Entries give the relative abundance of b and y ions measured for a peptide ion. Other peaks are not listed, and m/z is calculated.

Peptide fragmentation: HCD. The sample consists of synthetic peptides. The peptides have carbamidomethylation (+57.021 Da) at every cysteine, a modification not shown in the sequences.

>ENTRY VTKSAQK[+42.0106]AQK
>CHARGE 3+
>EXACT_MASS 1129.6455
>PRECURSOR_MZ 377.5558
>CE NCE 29
147.113|15 = y1
275.171|6 = y2
346.208|19 = y3
465.772|26 = y8^2
487.287|4 = b5
516.314|38 = y4
715.410|15 = y6
802.442|100 = y7

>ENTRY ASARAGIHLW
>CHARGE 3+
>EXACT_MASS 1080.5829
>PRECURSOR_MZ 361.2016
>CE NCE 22
159.076|6 = b2
205.097|7 = y1
318.181|12 = y2
382.712|6 = b8^2
426.746|2 = y7^2
439.254|2 = b9^2
455.240|3 = y3
462.264|38 = y8^2
505.780|100 = y9^2
627.357|3 = b7

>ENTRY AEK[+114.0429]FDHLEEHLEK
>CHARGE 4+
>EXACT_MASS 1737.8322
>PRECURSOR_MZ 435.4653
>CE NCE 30
147.113|84 = y1
195.123|4 = y3^2
201.087|83 = b2
263.653|19 = y4^2
276.155|53 = y2
328.174|15 = y5^2
345.514|35 = y8^3
362.173|9 = b8^3
383.856|12 = y9^3
389.239|62 = y3
392.695|9 = y6^2
432.879|41 = y10^3
443.225|15 = b3
449.237|53 = y7^2
513.591|14 = y11^3
517.767|74 = y8^2
526.298|30 = y4
542.757|4 = b8^2
575.280|52 = y9^2
590.293|6 = b4
607.278|4 = b9^2
648.815|100 = y10^2
655.341|40 = y5
675.807|8 = b10^2
732.349|6 = b11^2
784.384|71 = y6
796.871|5 = b12^2
897.468|35 = y7
1034.526|8 = y8
1149.553|7 = y9

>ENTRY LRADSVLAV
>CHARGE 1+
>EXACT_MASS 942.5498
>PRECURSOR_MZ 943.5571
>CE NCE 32
270.192|12 = b2
341.230|6 = b3
456.257|100 = b4
543.289|15 = b5
642.357|11 = b6
755.441|22 = b7
826.478|27 = b8
830.473|3 = y8

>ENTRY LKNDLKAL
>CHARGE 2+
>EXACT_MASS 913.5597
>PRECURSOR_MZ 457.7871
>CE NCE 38
132.102|79 = y1
203.139|57 = y2
242.186|100 = b2
331.234|95 = y3
356.229|23 = b3
401.245|24 = y7^2
444.318|25 = y4
471.256|70 = b4
559.345|11 = y5
584.340|15 = b5
673.388|29 = y6
712.435|4 = b6
783.472|6 = b7
801.483|17 = y7

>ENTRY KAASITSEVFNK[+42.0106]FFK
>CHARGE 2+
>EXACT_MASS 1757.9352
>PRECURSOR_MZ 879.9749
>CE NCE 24
271.176|9 = b3
294.181|19 = y2
441.250|17 = y3
471.293|41 = b5
572.340|18 = b6
611.355|16 = y4
659.854|14 = b12^2
725.398|14 = y5
788.415|15 = b8
872.466|34 = y6
887.483|13 = b9
971.535|32 = y7
1034.552|13 = b10
1100.578|13 = y8
1187.609|61 = y9
1288.657|100 = y10
1318.700|15 = b12
1401.741|12 = y11
1488.773|15 = y12
1559.810|20 = y13
1630.848|17 = y14

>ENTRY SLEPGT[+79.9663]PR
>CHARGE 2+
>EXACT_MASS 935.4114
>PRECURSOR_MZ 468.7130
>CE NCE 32
175.119|20 = y1
201.123|73 = b2
272.172|100 = y2
304.134|23 = y5^2
330.166|5 = b3
510.207|10 = y4
607.260|76 = y5
736.303|9 = y6

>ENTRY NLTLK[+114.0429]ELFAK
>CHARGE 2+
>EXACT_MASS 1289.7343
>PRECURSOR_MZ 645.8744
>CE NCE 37
147.113|42 = y1
218.150|57 = y2
228.134|64 = b2
329.182|25 = b3
365.218|53 = y3
425.245|3 = y6^2
442.266|3 = b4
478.302|49 = y4
481.787|13 = y7^2
532.311|7 = y8^2
607.345|60 = y5
849.483|85 = y6
962.567|50 = y7
1063.615|100 = y8
1073.599|4 = b8
1176.699|5 = y9

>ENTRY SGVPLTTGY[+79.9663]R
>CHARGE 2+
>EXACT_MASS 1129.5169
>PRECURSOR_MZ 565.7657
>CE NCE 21
244.129|8 = b3
444.205|100 = y7^2
454.266|1 = b5
475.170|1 = y3
493.739|3 = y8^2
555.314|1 = b6
576.218|3 = y4
677.265|5 = y5
790.349|2 = y6
887.402|22 = y7